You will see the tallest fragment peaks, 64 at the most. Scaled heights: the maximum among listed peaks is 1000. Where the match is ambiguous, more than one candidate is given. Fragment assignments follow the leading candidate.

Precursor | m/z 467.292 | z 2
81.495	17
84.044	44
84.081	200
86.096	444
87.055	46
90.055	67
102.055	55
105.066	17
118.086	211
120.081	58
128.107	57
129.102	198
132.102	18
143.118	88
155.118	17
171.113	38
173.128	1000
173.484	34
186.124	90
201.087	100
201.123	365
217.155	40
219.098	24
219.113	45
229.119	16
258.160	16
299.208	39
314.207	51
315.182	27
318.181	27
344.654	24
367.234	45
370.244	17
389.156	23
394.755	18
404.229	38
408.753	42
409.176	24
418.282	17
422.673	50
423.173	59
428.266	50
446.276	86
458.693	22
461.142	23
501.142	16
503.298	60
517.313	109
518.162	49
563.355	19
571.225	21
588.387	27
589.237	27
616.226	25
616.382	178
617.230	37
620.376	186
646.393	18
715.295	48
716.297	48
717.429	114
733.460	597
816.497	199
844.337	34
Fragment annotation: 84.081 [immonium K-NH3]; 86.096 [immonium L/I]; 118.086 [y1]; 120.081 [immonium F]; 143.118 [internal-LG-CO]; 171.113 [internal-LG]; 173.128 [a2]; 186.124 [internal-GK]; 201.123 [b2]; 217.155 [y2]; 219.113 [internal-FA]; 299.208 [internal-LGK]; 314.207 [b3]; 318.181 [internal-FAV]; 367.234 [y7++]; 404.229 [internal-GKFA]; 408.753 [b8++]; 446.276 [internal-LGKF]; 563.355 [y5]; 620.376 [y6]; 646.393 [b6]; 717.429 [b7]; 733.460 [y7]; 816.497 [b8]
Proposed peptide: SILGKFAVV
Probability: 0.99
Alternative assignments: -
Formula: C45H76N10O11
Intensity explained: 70%
From protein: N(6)-adenosine-methyltransferase catalytic subunit METTL3 (METTL3, Q86U44)
Protein positions: 384-392
Taxon: Homo sapiens
Observed mass: 932.569 Da
Order not shown by the fragments: S1-I2, K5-F6

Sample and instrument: Sample from Homo sapiens. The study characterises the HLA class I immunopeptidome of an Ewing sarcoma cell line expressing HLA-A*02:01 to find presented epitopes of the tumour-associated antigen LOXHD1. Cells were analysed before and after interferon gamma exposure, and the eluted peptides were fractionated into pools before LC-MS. The sample: run type: fraction series; strain: SK-N-MC expressing HLA-A*02:01; material: cells; health: Ewing sarcoma; treatment: interferon gamma; dose: 100 IU/mL; time: 24 h; extract: HLA class I peptides (bb7.2 immunoprecipitation); fraction: 9. Data were acquired on peptides that had not been treated with a protease. MS2 spectra: HCD, acquired on Orbitrap Fusion.